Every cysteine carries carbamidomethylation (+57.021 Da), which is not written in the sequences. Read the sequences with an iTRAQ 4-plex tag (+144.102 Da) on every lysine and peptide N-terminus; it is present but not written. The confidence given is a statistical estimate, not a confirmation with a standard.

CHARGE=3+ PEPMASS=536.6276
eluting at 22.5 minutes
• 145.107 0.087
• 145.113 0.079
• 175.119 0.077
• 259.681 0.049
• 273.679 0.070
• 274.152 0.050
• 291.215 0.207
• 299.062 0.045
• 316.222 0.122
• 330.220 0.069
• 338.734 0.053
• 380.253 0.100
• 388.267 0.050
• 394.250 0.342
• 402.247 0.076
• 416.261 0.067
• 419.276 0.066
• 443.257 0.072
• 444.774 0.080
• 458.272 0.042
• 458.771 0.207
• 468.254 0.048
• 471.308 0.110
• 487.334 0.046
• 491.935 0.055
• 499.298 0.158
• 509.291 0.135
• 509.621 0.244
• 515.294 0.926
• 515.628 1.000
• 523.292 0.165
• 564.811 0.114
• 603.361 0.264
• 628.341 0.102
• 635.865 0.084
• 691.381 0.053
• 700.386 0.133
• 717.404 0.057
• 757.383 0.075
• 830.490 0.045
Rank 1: EKLQEEM(+15.99)LQR
Conf.: very high, 99%
Other candidates: none found
Modifications: oxidation on M7
Elemental formula: C62[13C]6H118N18[15N]2O22S
Calculated monoisotopic mass: 1606.8592 Da
Precursor mass error: +1.1 ppm
Matched intensity: 57%
Bonds covered: 8 of 9
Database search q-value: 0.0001
Organism: Homo sapiens
Fragment matches: y1 at 175.12; y3 at 416.26; b1 at 274.15; b2²⁺ at 273.68; b3²⁺ at 330.22; b4²⁺ at 394.25; b5²⁺ at 458.77; b6²⁺ at 523.29; y4-CH4SO at 499.30; y5-CH4SO at 628.34; y6-CH4SO at 757.38; precursor-CH4SO³⁺ at 515.29; precursor-CH4SO³⁺ M+1 at 515.63

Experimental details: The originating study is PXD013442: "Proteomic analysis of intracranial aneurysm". The biological material was derived from Homo sapiens. Conditions of this sample: material: brain vessel tissue; groups in itraq mix: control and three intracranial aneurysm subgroups (pooled). Protein digestion was performed with trypsin. Instrument = LTQ Orbitrap; fragmentation = HCD.